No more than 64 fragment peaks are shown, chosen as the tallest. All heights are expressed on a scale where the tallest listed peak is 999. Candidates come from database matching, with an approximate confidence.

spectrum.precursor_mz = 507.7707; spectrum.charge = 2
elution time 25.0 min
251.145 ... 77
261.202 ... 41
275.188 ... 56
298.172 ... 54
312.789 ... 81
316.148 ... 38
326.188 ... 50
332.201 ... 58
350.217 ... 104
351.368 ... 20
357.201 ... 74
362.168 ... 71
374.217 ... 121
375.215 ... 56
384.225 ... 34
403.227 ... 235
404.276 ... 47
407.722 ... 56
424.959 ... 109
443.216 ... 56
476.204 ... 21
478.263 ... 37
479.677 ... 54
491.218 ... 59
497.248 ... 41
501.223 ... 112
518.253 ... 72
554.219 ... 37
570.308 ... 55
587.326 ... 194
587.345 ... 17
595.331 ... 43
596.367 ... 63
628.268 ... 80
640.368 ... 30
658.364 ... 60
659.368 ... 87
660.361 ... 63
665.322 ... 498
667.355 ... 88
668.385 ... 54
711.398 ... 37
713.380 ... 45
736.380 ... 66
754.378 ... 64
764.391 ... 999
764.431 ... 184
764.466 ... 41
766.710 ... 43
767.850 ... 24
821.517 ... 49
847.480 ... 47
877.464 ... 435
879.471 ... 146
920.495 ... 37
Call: HIVFDEVR
Match confidence: near certain, 99%
Mods: none | Precursor error: -2.5 ppm | Bonds covered: 5 of 7 | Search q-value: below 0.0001 | From protein: NAD-specific glutamate dehydrogenase GdhZ (gdhZ, A0A0H3C571) | Specificity: one end was not made by the enzyme
What each peak is:
251.15 b(2)
332.20 b(3)-H2O
350.22 b(3)
362.17 b(6)-H2O^2
403.23 y(3)
501.22 y(4)-NH3
518.25 y(4)
665.32 y(5)
764.39 y(6)
877.46 y(7)

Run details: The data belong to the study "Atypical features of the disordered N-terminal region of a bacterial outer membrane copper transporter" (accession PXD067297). Species of origin: Caulobacter vibrioides NA1000. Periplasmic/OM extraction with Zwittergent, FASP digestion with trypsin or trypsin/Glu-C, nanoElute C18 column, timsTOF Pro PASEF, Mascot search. The proteins had been digested by trypsin. Measured on timsTOF Pro.